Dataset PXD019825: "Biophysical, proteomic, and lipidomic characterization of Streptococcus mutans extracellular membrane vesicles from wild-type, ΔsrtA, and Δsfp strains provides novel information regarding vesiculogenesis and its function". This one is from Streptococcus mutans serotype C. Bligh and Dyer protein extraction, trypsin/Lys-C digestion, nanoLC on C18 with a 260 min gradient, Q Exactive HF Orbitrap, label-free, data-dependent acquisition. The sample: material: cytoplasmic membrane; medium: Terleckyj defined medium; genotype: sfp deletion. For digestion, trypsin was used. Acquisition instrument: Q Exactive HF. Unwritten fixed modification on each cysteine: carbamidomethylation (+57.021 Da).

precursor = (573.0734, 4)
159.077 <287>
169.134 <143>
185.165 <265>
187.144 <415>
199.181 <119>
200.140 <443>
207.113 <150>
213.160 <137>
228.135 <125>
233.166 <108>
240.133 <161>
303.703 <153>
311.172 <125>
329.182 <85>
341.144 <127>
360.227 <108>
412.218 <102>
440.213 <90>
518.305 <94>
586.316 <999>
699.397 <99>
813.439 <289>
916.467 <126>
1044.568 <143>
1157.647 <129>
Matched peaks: 916.467 is y8 | 1044.568 is y9 +K | 1157.647 is y10 +I | 518.305 is b4 | 233.166 is a2
Suggested sequence: IFEKISAETIIKEQGLDNLK, toss-up, 60%
Precursor neutral mass: 2288.264 Da